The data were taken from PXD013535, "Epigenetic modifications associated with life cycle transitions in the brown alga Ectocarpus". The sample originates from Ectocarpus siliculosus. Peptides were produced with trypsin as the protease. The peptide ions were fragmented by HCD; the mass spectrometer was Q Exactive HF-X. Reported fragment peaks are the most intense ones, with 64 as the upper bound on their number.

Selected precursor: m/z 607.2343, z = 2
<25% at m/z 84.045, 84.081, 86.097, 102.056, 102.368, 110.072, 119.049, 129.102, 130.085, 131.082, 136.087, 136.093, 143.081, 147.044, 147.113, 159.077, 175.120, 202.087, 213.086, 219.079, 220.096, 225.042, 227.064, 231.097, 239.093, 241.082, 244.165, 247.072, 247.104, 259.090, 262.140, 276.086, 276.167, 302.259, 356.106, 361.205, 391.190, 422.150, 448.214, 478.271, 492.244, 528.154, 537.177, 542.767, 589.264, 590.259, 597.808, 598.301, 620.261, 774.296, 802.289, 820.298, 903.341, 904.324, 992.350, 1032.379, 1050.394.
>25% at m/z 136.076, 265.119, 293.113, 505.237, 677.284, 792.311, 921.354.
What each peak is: {"imm. Y": 136.076, "a2": 265.119, "y9": 921.354, "b2": 293.113, "y5": 505.237, "y7": 677.284, "y8": 792.311, "y10": 1050.394, "y9-H2O": 903.341, "y2": 276.167, "y1-H2O": 102.056, "y6": 620.261, "y10-H2O": 1032.379, "y4": 448.214, "internal EE-H2O": 241.082, "b3": 422.150, "internal EE": 259.090, "y9-NH3": 904.324, "y8-H2O": 774.296, "y3": 391.190, "imm. E-H2O": 84.045, "internal EE-CO": 231.097, "b4": 537.177}
Peptide call: YEEDGDGGDRT
Certainty: confident, 99%
Modified residues: none | Theoretical neutral mass: 1212.4531 Da | Precursor mass error: +0.8 ppm | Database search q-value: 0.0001 | Protein's organism: Ectocarpus siliculosus | Observed mass: 1212.454 Da | Residues whose order the peaks leave open: R10-T11